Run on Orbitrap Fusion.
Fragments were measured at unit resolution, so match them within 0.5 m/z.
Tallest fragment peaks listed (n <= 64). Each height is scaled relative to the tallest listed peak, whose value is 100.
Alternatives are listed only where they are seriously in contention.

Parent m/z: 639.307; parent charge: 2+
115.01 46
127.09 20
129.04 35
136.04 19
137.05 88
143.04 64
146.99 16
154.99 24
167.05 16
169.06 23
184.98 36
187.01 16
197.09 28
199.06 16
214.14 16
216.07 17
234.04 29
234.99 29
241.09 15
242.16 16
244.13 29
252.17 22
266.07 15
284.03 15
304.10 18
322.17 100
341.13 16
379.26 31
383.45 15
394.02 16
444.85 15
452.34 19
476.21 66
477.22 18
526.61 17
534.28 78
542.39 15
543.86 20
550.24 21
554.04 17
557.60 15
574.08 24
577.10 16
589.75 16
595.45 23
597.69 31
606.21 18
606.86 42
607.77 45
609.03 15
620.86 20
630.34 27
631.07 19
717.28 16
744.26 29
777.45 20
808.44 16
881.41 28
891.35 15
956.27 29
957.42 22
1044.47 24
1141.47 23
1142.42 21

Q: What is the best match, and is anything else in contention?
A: K(+8.01)PYTMDPDHR(+10.01) (99%)

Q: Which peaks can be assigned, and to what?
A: 136.04 immonium Y, 167.05 y1-H2O, 184.98 y1, 216.07 b2-H2O, 234.04 b2, 304.10 y2-H2O, 322.17 y2, 379.26 b3-H2O, 534.28 y4, 630.34 precursor-H2O 2+, 744.26 b6, 881.41 y7, 956.27 b8, 957.42 b8 isotope, 1044.47 y8, 1141.47 y9, 1142.42 y9 isotope

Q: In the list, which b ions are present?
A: b2, b6 and b8.